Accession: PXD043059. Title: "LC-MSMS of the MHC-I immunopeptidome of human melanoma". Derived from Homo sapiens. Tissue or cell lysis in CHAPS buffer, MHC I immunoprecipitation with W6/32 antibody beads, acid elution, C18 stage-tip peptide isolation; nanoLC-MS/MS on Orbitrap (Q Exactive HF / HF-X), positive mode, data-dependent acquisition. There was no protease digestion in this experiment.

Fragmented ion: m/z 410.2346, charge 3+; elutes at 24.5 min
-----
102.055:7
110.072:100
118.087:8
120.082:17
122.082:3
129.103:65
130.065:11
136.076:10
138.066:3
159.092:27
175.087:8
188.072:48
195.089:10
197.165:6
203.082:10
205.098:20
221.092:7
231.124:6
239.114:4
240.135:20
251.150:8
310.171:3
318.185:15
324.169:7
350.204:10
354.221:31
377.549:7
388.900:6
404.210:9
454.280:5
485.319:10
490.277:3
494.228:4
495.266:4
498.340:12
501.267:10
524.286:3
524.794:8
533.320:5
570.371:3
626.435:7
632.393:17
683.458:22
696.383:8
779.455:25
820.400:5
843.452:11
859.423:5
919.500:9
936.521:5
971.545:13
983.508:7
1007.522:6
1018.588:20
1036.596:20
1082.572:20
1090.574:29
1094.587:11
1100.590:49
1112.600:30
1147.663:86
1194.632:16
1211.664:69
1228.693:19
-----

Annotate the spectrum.
y1 at 118.087; y5 at 696.383; y6 at 843.452; y7 at 971.545; y8 at 1100.590; b7 at 983.508; y4-CH4SO at 485.319; y6-CH4SO at 779.455; y8-CH4SO at 1036.596; y8-H2O at 1082.572; b2-H2O at 240.135; b8-NH3 at 1094.587; precursor-CH4SO+++ at 388.900; imm. E at 102.055; imm. F at 120.082

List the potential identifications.
* KEKFFM[Oxidation]RKV	0.99

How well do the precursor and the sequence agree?
Theory gives m/z 410.2339; the error is then +1.8 ppm.

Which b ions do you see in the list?
b7.

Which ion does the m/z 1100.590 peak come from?
m/z 1100.590 represents y8, namely the last 8 residues (EKFFMRKV), charge 1+.